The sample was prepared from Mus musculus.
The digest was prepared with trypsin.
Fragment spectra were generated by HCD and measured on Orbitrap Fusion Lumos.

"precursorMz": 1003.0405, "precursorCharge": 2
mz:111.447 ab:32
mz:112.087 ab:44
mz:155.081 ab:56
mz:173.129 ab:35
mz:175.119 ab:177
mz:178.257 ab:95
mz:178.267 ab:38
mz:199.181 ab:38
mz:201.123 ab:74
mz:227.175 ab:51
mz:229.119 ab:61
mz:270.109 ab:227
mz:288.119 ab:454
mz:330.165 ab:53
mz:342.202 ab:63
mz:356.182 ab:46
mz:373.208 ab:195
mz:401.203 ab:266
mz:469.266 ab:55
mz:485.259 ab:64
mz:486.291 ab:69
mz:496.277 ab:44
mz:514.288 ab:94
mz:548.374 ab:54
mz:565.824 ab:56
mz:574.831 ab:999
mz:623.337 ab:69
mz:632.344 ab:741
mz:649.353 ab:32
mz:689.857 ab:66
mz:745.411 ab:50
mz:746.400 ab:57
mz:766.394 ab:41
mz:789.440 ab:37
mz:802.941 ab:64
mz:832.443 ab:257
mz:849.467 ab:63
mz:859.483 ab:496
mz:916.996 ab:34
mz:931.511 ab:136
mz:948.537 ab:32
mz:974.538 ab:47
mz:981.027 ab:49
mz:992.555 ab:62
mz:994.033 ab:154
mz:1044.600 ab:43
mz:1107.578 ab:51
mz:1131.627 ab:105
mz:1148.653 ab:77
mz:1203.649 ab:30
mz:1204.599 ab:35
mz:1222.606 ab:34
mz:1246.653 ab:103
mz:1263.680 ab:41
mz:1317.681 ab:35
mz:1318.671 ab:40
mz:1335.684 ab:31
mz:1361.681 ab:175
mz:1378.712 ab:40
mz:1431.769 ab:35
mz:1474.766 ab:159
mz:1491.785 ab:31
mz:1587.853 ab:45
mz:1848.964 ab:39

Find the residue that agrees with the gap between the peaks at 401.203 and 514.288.
A gap of 113.085 fits leucine or isoleucine (L/I), residue mass 113.084.

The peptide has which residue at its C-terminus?
That is arginine (R).

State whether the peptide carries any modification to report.
No, none.

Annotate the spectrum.
R-NH3 immonium 112.087; b2-H2O 155.081; SL-CO internal 173.129; y1 175.119; LL-CO internal 199.181; SL internal 201.123; LL internal 227.175; DL internal 229.119; b3-H2O 270.109; b3 288.119; TDL internal 330.165; DLL internal 342.202; a4 373.208; b4 401.203; y4-NH3 485.259; a5 486.291; b5-H2O 496.277; b5 514.288; y10-H2O^2 565.824; y10^2 574.831; y11-H2O^2 623.337; y11^2 632.344; y5 649.353; y12^2 689.857; y6-NH3 745.411; y13^2 746.400; y14^2 802.941; y7-NH3 832.443; y7 849.467; y15^2 859.483; y16^2 916.996; y8-NH3 931.511; y8 948.537; precursor-H2O^2 994.033; y9-NH3 1044.600; y10-NH3 1131.627; y10 1148.653; y11-NH3 1246.653; y11 1263.680; y12-NH3 1361.681; y12 1378.712; y13-NH3 1474.766; y13 1491.785; y14-NH3 1587.853

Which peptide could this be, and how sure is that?
ATDLLLDDSLVSLFGNRR, 0.99

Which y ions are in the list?
y1, y5, y7, y8, y10, y11, y12, y13, y14, y15 and y16.